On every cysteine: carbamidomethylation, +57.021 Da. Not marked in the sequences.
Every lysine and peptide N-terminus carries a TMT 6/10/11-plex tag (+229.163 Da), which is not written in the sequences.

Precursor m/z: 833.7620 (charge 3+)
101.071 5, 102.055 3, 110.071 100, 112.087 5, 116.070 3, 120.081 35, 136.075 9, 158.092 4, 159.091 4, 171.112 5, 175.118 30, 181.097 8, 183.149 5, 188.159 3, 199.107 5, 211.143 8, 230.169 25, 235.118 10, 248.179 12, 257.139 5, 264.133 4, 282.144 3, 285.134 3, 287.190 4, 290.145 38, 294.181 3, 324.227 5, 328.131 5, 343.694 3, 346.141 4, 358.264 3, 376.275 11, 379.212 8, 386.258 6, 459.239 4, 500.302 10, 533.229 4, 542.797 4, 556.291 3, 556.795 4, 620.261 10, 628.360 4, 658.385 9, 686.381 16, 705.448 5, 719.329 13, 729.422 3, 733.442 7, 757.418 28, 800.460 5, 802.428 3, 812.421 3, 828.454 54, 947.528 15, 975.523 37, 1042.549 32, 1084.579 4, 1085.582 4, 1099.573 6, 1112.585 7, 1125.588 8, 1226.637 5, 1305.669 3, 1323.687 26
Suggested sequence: GVNWAAFHPTM(+15.99)PLIVSGADDR (almost certain, 99%)
PTMs: oxidation on M11; Formula: C109[13C]4H172N29[15N]O32S; Calculated mass: 2498.2579 Da; Explained intensity: 85%; Backbone bonds with an ion: 14 of 20; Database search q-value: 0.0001; Protein: Coatomer subunit alpha (COPA, P53621); Neutral mass: 2498.264 Da; Order not fixed by the main ion series: P9-M11, P12-I14, G17-D19
Labelled peaks: Imm-H 110.071, Imm-R-NH3 112.087, Imm-F 120.081, y1-NH3 158.092, Imm-W 159.091, int. PT-CO 171.112, y1 175.118, int. PT-H2O 181.097, int. PL-CO 183.149, int. PT 199.107, int. PL 211.143, whole tag 230.169, int. HP 235.118, int. FH-CO 257.139, int. FH 285.134, b1 287.190, y2 290.145, int. PLI 324.227, int. PTM(+15.99)-H2O 328.131, int. PTM(+15.99) 346.141, a2 358.264, b2 386.258, b3 500.302, y5 533.229, b8 2+ 556.795, y6 620.261, a4 658.385, b4 686.381, y7 719.329, a5 729.422, b5 757.418, a6 800.460, p-CH4SO 3+ 812.421, b6 828.454, a7 947.528, b7 975.523, y10 1042.549, a8 1084.579, a8 iso1 1085.582, b8 1112.585, y11-CH4SO 1125.588, y12-CH4SO 1226.637, y13-CH4SO 1323.687

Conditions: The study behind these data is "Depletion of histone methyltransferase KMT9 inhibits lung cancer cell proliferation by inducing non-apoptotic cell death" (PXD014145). Biological source: Homo sapiens. Sample conditions: strain: A549; material: cells; time: 3 days after transfection; medium: DMEM with 10% fetal calf serum; mixed conditions: siControl and siKMT9alpha knock-down, 4 replicates each. For digestion, trypsin was used. These are HCD spectra acquired on Q Exactive.